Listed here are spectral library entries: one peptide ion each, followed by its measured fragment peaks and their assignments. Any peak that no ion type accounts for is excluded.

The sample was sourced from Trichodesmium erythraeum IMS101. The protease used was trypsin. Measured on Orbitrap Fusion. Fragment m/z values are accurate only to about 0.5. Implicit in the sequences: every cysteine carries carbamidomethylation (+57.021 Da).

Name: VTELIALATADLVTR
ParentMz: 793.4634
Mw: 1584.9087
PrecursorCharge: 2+
mz: [173.1,175.2,183.1,201.2,276.2,312.2,330.2,375.2,415.2,425.3,443.2,444.2,488.3,489.3,528.3,538.3,556.3,585.3,586.3,599.3,603.3,604.3,609.4,627.3,656.4,674.4,675.3,757.3,775.4,828.5,846.5,847.4,941.5,959.5,960.5,1012.5,1030.5,1143.6,1144.6,1256.7,1257.7,1385.8]
intensity: [5,8,12,9,6,33,23,5,12,5,20,7,35,7,12,6,3,4,5,4,11,3,6,6,4,14,3,4,43,5,74,19,4,46,20,5,100,39,16,7,4,4]
annotation: ["a2","y1","b2-H2O","b2","y2","b3-H2O","b3","y3","a4","b4-H2O","b4","b4 M+1","y4","y4 M+1","a5","b5-H2O","b5","y5-H2O","y5-NH3","a6","y5","y5 M+1","b6-H2O","b6","y6-H2O","y6","y6 M+1","y7-H2O","y7","y8-H2O","y8","y8 M+1","y9-H2O","y9","y9 M+1","y10-H2O","y10","y11","y11 M+1","y12","y12 M+1","y13"]
Assignment confidence: almost certain, 99%